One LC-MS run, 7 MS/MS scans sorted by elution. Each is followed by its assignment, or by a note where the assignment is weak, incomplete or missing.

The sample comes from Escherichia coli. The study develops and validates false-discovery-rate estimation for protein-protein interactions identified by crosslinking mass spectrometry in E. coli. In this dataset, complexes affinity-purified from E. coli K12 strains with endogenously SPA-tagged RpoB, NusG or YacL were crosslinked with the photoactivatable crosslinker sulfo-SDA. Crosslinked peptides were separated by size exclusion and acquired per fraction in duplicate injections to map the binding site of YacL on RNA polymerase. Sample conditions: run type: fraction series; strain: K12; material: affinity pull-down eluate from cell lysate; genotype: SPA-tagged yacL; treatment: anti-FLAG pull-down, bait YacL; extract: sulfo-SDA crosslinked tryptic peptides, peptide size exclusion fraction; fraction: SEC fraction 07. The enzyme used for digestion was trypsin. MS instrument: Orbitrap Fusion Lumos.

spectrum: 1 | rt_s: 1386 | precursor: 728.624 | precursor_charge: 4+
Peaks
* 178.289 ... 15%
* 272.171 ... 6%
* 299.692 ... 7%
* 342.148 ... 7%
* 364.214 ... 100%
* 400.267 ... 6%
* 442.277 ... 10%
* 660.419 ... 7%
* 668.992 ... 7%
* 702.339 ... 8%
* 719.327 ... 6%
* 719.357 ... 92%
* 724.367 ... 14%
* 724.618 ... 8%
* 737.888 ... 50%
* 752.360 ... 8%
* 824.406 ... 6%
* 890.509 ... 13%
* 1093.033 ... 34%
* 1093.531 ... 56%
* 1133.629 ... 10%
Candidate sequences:
- NPPQSLKELVESDQNWRVIYQDPR (60%)
Matched peaks: 272.171 (y2), 719.357 (b13++), 724.367 (precursor-NH3++++), 724.618 (precursor-NH3++++ isotope), 737.888 (y11++)

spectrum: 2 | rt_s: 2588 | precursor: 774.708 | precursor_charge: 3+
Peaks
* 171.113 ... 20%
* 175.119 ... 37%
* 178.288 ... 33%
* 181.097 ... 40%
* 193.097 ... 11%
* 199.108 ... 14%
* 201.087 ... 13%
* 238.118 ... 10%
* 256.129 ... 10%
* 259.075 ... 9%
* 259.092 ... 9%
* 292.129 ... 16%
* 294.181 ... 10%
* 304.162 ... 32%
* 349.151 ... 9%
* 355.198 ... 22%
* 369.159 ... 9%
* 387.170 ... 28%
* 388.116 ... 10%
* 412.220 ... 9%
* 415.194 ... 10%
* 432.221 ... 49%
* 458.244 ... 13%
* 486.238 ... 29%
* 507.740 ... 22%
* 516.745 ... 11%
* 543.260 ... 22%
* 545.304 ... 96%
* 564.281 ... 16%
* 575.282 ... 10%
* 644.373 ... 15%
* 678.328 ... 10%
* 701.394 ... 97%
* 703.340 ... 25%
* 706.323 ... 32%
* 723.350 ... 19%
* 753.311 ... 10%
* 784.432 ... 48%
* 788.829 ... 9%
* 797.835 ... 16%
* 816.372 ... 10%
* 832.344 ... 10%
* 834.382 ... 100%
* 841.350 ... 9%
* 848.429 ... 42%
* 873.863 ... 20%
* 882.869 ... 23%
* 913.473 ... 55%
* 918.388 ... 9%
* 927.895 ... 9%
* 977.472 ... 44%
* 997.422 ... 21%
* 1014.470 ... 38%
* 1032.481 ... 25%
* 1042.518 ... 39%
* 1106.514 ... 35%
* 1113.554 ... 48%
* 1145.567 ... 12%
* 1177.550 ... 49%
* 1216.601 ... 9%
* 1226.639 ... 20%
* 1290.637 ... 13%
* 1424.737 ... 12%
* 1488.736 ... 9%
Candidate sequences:
- MPSAVGYQPTLAEEM[Oxidation]GVLQER (99%)
Calculated mass: 2321.1032 Da
Explained intensity: 81%
Matched peaks: 171.113 (internal-AV), 175.119 (y1), 181.097 (internal-PT-H2O), 199.108 (internal-PT), 201.087 (internal-AE), 238.118 (internal-PSA-H2O), 256.129 (internal-PSA), 259.092 (internal-EE), 292.129 (internal-YQ), 304.162 (y2), 349.151 (internal-GYQ), 355.198 (internal-PSAV), 369.159 (b4-H2O), 387.170 (b4), 412.220 (internal-PSAVG), 415.194 (y3-NH3), 432.221 (y3), 458.244 (a5), 486.238 (b5), 543.260 (b6), 545.304 (y4), 575.282 (internal-PSAVGY), 644.373 (y5), 678.328 (a7), 701.394 (y6), 706.323 (b7), 784.432 (y7-CH4SO), 816.372 (b8-H2O), 834.382 (b8), 848.429 (y7), 913.473 (y8-CH4SO), 977.472 (y8), 1014.470 (b10-H2O), 1032.481 (b10), 1042.518 (y9-CH4SO), 1106.514 (y9), 1113.554 (y10-CH4SO), 1145.567 (b11), 1177.550 (y10), 1216.601 (b12), 1226.639 (y11-CH4SO), 1290.637 (y11), 1424.737 (y13-CH4SO), 1488.736 (y13)

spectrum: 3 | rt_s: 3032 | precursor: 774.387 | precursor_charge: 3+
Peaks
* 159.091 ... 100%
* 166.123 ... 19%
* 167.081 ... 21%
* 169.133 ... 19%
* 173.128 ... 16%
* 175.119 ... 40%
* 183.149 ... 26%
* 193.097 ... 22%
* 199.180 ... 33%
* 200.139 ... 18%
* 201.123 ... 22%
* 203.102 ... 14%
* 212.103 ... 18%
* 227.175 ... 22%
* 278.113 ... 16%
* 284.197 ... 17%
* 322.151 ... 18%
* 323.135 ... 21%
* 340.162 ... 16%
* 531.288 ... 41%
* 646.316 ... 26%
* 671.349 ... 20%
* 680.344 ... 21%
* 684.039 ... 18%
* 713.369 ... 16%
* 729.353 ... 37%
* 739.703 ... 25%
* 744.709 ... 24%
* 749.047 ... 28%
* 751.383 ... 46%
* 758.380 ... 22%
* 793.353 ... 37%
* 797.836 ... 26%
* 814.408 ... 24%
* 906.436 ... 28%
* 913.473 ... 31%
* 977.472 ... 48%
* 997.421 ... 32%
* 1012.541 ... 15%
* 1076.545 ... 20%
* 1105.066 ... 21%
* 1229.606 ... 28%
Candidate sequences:
- IIGIDLGTTNSC[Carbamidomethyl]VAIM[Oxidation]DGTTPR (90%)
Calculated mass: 2320.1403 Da
Explained intensity: 36%
Matched peaks: 175.119 (y1), 199.180 (a2), 227.175 (b2), 284.197 (b3), 531.288 (y5), 646.316 (y6), 729.353 (y7-CH4SO), 793.353 (y7), 906.436 (y8), 913.473 (y9-CH4SO), 977.472 (y9), 1012.541 (y10-CH4SO), 1076.545 (y10)

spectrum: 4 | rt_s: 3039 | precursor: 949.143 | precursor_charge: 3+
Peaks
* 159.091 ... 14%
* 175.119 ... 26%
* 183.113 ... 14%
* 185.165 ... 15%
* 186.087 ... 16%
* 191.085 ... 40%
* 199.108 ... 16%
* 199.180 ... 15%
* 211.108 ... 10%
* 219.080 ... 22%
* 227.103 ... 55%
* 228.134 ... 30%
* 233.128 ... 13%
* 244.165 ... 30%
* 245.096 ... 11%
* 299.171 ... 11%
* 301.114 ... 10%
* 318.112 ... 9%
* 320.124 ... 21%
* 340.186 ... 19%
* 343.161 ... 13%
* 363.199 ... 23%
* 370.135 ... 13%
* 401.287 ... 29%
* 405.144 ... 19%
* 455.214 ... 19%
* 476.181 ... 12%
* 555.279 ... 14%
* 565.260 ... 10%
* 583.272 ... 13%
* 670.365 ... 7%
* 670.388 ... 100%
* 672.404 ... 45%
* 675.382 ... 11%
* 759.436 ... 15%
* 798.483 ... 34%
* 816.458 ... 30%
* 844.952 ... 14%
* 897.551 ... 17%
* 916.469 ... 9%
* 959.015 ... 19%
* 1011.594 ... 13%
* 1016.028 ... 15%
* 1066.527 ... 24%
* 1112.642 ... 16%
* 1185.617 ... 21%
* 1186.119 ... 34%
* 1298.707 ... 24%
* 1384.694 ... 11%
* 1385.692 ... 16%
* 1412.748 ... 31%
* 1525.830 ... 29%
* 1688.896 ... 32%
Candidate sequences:
- SMADAPEIDGAVYLNGETNVKPGDILR (99%)
Calculated mass: 2844.3964 Da
Explained intensity: 63%
Matched peaks: 175.119 (y1), 191.085 (a2), 199.108 (internal-PE-CO), 219.080 (b2), 227.103 (internal-PE), 228.134 (internal-LN), 301.114 (internal-NGE), 318.112 (internal-MAD), 340.186 (internal-PEI), 343.161 (internal-DGAV), 401.287 (y3), 405.144 (b4), 455.214 (internal-PEID), 476.181 (b5), 583.272 (internal-PEIDGA), 670.388 (y6), 798.483 (y7), 844.952 (y15++), 897.551 (y8), 1011.594 (y9), 1016.028 (y19++), 1112.642 (y10), 1185.617 (y22++), 1186.119 (y22++ isotope), 1298.707 (y12), 1412.748 (y13), 1525.830 (y14), 1688.896 (y15)

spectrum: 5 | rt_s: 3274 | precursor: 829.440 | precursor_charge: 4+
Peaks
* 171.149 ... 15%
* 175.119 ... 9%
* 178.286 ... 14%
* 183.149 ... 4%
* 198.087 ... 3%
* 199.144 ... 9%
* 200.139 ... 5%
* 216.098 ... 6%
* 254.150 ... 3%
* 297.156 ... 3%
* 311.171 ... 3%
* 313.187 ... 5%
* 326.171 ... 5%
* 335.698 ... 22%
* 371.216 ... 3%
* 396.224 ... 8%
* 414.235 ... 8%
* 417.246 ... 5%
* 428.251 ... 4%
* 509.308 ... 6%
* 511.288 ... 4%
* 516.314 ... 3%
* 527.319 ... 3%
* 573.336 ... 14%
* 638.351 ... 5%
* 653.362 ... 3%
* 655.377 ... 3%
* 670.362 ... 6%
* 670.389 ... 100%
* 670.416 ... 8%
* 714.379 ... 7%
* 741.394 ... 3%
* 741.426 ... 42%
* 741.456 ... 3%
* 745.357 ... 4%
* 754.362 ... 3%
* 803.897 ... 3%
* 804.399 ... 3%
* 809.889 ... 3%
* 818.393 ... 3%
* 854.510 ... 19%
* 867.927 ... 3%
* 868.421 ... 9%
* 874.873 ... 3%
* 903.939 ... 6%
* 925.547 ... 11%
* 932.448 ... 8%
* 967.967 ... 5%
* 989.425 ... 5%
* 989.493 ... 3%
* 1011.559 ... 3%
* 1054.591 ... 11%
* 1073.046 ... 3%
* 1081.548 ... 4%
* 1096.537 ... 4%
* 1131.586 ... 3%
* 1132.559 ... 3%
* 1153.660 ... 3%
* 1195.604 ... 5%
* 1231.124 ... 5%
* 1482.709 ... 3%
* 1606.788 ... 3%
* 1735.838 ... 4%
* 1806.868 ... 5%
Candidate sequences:
- VVNTLGAPIDGKGPLDHDGFSAVEAIAPGVIER (90%)
Calculated mass: 3313.7307 Da
Explained intensity: 70%
Matched peaks: 171.149 (a2), 175.119 (y1), 198.087 (internal-NT-H2O), 199.144 (b2), 216.098 (internal-NT), 254.150 (internal-PGV), 313.187 (b3), 326.171 (internal-PID), 335.698 (y6++), 371.216 (y7++), 396.224 (b4-H2O), 414.235 (b4), 417.246 (y3), 428.251 (internal-VNTL), 509.308 (b5-H2O), 511.288 (internal-PIDGK), 516.314 (y4), 527.319 (b5), 573.336 (y5), 638.351 (b7-NH3), 653.362 (y6-NH3), 655.377 (b7), 670.389 (y6), 741.426 (y7), 854.510 (y8), 925.547 (y9), 1054.591 (y10), 1081.548 (b22++), 1153.660 (y11), 1195.604 (b24++), 1231.124 (b25++)

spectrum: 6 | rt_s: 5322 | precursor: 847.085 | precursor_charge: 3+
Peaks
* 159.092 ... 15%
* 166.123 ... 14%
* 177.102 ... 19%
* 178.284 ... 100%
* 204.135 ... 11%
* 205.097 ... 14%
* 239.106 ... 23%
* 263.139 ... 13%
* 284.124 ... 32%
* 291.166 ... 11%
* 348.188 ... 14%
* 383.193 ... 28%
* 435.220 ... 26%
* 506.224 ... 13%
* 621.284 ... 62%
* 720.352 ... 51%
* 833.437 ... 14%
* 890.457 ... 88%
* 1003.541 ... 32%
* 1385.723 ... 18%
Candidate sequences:
- GFSDVSFDLWPGEVLGIVGESGSGK (99%)
Calculated mass: 2538.2278 Da
Explained intensity: 75%
Matched peaks: 159.092 (imm. W), 177.102 (a2), 204.135 (y2), 205.097 (b2), 284.124 (internal-PGE), 291.166 (y3), 348.188 (y4), 383.193 (internal-PGEV), 435.220 (y5), 506.224 (b5), 621.284 (y7), 720.352 (y8), 833.437 (y9), 890.457 (y10), 1003.541 (y11), 1385.723 (y15)

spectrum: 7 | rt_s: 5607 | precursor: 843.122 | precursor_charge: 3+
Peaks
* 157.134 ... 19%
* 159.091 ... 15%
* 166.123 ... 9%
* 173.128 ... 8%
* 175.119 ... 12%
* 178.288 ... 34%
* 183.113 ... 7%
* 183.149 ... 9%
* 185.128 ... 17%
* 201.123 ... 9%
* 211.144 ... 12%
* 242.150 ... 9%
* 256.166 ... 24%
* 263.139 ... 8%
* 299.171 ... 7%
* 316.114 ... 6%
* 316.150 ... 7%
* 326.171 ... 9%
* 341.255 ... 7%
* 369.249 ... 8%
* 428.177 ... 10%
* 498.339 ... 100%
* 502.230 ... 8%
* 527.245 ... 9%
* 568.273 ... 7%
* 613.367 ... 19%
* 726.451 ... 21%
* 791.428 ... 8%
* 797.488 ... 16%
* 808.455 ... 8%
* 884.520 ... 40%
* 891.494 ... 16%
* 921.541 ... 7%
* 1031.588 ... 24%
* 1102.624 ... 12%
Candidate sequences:
- ALAINPDILLM[Oxidation]DEAFSALDPLIR (99%)
Calculated mass: 2526.3404 Da
Explained intensity: 71%
Matched peaks: 157.134 (a2), 175.119 (y1), 183.149 (internal-PL-CO), 185.128 (b2), 211.144 (internal-PL), 256.166 (b3), 299.171 (internal-AIN), 316.114 (internal-DEA), 326.171 (internal-PDI), 341.255 (a4), 369.249 (b4), 498.339 (y4), 613.367 (y5), 726.451 (y6), 791.428 (b8-NH3), 797.488 (y7), 808.455 (b8), 884.520 (y8), 921.541 (b9), 1031.588 (y9), 1102.624 (y10)